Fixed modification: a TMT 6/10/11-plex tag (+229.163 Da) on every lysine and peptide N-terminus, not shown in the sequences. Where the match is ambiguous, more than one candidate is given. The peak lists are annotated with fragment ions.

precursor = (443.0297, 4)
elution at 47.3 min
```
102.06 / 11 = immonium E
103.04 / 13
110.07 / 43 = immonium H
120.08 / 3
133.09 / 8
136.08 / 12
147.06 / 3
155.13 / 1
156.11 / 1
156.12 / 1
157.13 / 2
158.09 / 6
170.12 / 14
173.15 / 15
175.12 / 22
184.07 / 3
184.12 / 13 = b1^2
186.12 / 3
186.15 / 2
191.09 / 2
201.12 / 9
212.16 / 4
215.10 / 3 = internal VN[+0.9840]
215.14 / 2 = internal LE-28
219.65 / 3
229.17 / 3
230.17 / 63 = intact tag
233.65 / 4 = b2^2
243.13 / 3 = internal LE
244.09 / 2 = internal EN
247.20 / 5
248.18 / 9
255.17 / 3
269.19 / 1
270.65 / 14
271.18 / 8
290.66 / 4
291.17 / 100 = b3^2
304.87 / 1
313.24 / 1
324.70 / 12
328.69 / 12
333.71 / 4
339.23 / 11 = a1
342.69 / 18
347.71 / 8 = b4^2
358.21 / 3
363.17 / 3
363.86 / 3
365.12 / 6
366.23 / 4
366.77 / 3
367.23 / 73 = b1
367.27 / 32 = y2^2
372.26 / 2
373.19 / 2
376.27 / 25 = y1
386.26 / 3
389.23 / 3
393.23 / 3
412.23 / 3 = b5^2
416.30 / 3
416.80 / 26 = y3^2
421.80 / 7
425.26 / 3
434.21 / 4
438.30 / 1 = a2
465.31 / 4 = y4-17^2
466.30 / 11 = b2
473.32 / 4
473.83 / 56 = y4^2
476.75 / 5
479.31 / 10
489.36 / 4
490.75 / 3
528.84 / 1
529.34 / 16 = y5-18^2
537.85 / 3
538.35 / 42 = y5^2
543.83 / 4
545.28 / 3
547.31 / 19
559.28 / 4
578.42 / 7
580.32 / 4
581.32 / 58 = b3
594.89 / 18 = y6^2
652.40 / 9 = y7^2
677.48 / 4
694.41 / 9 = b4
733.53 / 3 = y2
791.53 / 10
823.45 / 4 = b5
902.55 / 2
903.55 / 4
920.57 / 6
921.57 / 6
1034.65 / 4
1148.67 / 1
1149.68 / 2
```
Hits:
1. HVN[+0.9840]LENVKK: 99%
Modifications: deamidation on N3
Error: +4.6 ppm
Matched intensity: 63%
From protein: Uncharacterized protein (PF3D7_0822900, Q8IB63)
Protein positions: 773-781
Stretches of unproven order: none

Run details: The sample was obtained from Plasmodium falciparum. Experimental condition: material: schizont-infected erythrocytes; genotype: PfAIP-2xFKBP-GFP with mCherry-FRB-BirA* ligase; extract: streptavidin enrichment of biotinylated proteins; method: TMT labelling, nanoLC-MS/MS Q Exactive Plus, positive DDA; mixed samples: rapalog-treated and untreated. Digestion of the proteins employed trypsin.